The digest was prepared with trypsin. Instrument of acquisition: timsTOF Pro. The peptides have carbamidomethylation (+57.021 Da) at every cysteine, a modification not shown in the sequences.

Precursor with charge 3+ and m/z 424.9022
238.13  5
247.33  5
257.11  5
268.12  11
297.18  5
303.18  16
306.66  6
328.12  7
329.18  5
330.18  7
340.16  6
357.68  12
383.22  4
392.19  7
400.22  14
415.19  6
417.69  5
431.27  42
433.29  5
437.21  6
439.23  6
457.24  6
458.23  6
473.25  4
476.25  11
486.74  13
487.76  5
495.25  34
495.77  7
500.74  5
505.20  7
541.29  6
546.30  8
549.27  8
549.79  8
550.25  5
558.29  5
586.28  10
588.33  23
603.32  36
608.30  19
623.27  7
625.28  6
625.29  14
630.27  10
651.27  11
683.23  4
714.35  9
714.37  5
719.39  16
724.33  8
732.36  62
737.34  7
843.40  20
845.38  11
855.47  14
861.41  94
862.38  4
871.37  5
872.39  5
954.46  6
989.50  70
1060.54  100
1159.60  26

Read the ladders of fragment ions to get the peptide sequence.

Neutral mass 1271.685 Da (precursor m/z 424.9022, 3+).

From the C-terminus, the y series, with water plus one proton (19.018) as its origin:
y2 303.18: +284.16 = a mass that would fit Q + R
y3 431.27: +128.09 = K
y4 546.30: +115.03 = D
y5 603.32: +57.02 = G
y6 732.36: +129.04 = E
y7 861.41: +129.05 = E
y8 989.50: +128.09 = K
y9 1060.54: +71.04 = A
y10 1159.60: +99.06 = V
How far from the last y ion to MH+? 113.09 = L/I

Result: LVAKEEGDK[284.16], incomplete where a mass is shown. Each L may be isoleucine.

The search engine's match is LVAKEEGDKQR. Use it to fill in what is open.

- QR: calculated 284.160, observed 284.16
The whole peptide comes to 1271.683 Da, against 1271.685 measured.

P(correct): 0.99
Fragment ions: y2+ = 303.18, y3+ = 431.27, y4+ = 546.30, y5+ = 603.32, y6+ = 732.36, y7+ = 861.41, y8+ = 989.50, y8++ = 495.25, y9+ = 1060.54, y10+ = 1159.60, b10++ = 549.79, y6-H2O+ = 714.35, y6-H2O++ = 357.68, y7-H2O+ = 843.40, y8-NH3++ = 486.74, AKE internal = 329.18, AKEE internal = 458.23